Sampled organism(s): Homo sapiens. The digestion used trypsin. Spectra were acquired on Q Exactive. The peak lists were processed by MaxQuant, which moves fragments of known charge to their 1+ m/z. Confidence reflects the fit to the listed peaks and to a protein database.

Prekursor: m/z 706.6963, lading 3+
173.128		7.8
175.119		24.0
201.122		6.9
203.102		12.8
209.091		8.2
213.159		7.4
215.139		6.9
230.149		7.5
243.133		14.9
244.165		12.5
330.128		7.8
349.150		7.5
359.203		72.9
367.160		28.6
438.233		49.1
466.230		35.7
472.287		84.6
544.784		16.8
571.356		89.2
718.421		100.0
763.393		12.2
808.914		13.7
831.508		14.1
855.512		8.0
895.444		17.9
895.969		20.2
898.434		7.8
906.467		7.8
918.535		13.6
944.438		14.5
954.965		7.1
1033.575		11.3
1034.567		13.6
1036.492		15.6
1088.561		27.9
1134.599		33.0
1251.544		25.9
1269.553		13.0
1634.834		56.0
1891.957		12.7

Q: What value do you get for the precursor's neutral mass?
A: Applying (m/z − 1.00728) × 3 yields 2117.067 Da.

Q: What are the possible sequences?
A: EPTGVEENKTDSLFVLPSR (prob. 99%)

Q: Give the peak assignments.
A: int(SL-28) 173.128; y1 175.119; int(SL) 201.122; b2-18 209.091; int(VL) 213.159; int(KT) 230.149; y3 359.203; b4-18 367.160; b5-18 466.230; y4 472.287; y5 571.356; y6 718.421; y14-18(2+) 808.914; y7 831.508; y16(2+) 895.969; y8 918.535; y9 1033.575; y10 1134.599; b12-18 1269.553; y14 1634.834; y17 1891.957